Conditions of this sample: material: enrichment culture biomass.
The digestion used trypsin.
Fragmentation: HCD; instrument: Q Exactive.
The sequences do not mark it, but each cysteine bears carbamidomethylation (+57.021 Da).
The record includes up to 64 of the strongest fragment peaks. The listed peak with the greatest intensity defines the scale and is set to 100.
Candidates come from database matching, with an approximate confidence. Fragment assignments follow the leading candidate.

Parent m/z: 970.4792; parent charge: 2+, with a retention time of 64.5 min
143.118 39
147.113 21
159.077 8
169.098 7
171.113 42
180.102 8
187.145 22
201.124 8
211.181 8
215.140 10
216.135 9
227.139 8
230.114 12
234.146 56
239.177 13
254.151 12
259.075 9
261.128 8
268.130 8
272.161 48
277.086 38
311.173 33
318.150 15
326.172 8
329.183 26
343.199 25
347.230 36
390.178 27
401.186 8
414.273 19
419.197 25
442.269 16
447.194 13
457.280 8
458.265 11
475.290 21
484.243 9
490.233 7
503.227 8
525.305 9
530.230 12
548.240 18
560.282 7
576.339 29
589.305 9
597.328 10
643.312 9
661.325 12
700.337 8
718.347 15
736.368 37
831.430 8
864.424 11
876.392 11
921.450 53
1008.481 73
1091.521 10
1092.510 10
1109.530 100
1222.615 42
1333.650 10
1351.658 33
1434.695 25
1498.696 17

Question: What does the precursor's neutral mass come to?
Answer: Mass (neutral) 1938.944 Da, computed as (m/z − 1.00728) × 2.

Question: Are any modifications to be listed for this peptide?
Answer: Yep: oxidation on M6.

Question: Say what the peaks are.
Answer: 147.113 y1 +K, 234.146 y2 +S, 347.230 y3 +L, 475.290 y4 +Q, 576.339 y5 +T, 736.368 y6 +C, 864.424 y7 +Q, 921.450 y8 +G, 1008.481 y9 +S, 1109.530 y10 +T, 1222.615 y11 +L, 1351.658 y12 +E, 1498.696 y13 +M(ox), 171.113 b2 +AV, 272.161 b3 +T, 329.183 b4 +G, 442.269 b5 +L, 589.305 b6 +M(ox), 718.347 b7 +E, 831.430 b8 +L, 216.135 y2-H2O, 457.280 y4-H2O, 458.265 y4-NH3, 1091.521 y10-H2O, 1092.510 y10-NH3, 1333.650 y12-H2O, 1434.695 y13-CH4SO, 254.151 b3-H2O, 311.173 b4-H2O, 525.305 b6-CH4SO, 700.337 b7-H2O, 143.118 a2, 414.273 a5, 159.077 int(TG), 187.145 int(LT-CO), 201.124 int(VT), 215.140 int(LT), 230.114 int(TQ), 259.075 int(M(ox)E-H2O), 261.128 int(LM(ox)), 277.086 int(M(ox)E), 318.150 int(GLM(ox)), 343.199 int(TQL), 419.197 int(TGLM(ox)), 447.194 int(GLM(ox)E), 503.227 int(CTQL)

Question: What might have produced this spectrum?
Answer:
1. AVTGLM(ox)ELTSGQCTQLSK (near certain, 99%)

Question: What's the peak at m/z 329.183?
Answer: The identity of the m/z 329.183 peak is b4: the first 4 residues (AVTG), charge 1+.

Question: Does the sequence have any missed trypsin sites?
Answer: Zero.

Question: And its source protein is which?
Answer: Small soluble cyt c (naxL, Q1Q7P4, Kuenenia stuttgartiensis), residues 44 to 61.

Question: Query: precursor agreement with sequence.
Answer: Computed m/z 970.4768, giving +2.5 ppm error.